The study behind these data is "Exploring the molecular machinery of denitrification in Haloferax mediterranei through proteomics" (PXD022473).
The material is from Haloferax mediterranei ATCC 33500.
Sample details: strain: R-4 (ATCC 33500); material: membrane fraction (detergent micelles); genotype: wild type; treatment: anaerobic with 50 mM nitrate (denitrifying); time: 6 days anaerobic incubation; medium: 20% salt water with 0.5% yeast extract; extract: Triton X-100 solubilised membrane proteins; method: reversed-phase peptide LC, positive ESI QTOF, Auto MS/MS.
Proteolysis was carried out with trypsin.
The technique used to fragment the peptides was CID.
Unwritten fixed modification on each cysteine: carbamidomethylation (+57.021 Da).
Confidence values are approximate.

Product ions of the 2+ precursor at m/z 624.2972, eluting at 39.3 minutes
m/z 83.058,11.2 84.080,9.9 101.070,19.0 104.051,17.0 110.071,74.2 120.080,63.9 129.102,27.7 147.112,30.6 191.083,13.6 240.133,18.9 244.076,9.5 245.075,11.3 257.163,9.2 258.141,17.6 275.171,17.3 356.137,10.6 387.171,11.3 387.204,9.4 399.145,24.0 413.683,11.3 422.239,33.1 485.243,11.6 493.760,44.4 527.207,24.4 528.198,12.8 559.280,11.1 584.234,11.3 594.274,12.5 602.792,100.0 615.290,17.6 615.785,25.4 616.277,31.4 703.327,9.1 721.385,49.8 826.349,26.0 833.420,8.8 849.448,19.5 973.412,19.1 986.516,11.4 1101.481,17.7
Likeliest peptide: [Carbamyl]-SMHQGIEFQK (probable, 85%); else something else (unlikely, 15%)
Formula: C53H82N16O17S
Precursor mass error: +2.7 ppm
Bonds covered: 8 of 9
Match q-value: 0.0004
Protein match: PHA granule-associated protein PhaP (phaP, I3R9Z2)
Location: 25-34
Neutral mass: 1246.580 Da
Peak assignments:
110.071 → immonium H
120.080 → immonium F
721.385 → y6
493.760 → y8 2+
422.239 → y3
147.112 → y1
129.102 → y1-H2O
826.349 → b7
615.785 → precursor-NH3 2+
527.207 → b4
399.145 → b3
849.448 → y7
973.412 → b8
101.070 → immonium Q
1101.481 → b9
258.141 → y2-NH3
615.290 → precursor-H2O 2+
275.171 → y2
104.051 → immonium M
485.243 → y8-NH3 2+
986.516 → y8
584.234 → b5
413.683 → b7 2+
559.280 → y9 2+
84.080 → immonium K-NH3
244.076 → b2-H2O
257.163 → y2-H2O